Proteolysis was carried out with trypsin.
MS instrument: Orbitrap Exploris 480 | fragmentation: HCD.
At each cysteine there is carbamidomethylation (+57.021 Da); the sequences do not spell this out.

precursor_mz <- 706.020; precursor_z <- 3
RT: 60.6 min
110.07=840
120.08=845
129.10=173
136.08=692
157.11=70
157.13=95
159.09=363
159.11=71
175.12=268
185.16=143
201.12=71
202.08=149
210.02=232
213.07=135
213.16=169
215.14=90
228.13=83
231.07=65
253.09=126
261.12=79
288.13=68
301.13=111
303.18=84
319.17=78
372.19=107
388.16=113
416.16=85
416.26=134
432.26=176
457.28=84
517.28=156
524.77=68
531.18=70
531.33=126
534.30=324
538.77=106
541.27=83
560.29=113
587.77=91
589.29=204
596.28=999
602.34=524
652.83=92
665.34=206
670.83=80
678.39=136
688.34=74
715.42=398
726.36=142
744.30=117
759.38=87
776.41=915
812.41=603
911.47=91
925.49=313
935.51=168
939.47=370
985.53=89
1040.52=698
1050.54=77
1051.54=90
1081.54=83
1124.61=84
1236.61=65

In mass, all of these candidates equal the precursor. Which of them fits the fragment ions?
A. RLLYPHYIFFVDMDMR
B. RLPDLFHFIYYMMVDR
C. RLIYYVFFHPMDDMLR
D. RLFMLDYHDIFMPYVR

Result: D, RLFMLDYHDIFMPYVR. Matching the b and y ions to the spectrum gives 2 for A, 1 for B, 1 for C and 14 for D.

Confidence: almost certain, 99%
Marked peaks:
ion	m/z
H immonium	110.07
F immonium	120.08
Y immonium	136.08
y(1)-H2O	157.11
y(1)	175.12
int HD	253.09
int PY	261.12
int YH	301.13
int DYH	416.16
y(4)-NH3	517.28
int DYHD	531.18
y(4)	534.30
b(8)^2	538.77
b(9)-NH3^2	587.77
y(9)^2	589.29
b(9)^2	596.28
b(10)^2	652.83
y(5)	665.34
y(10)^2	670.83
b(11)^2	726.36
b(6)-NH3	759.38
b(6)	776.41
y(6)	812.41
a(7)	911.47
y(7)	925.49
b(7)	939.47
y(8)	1040.52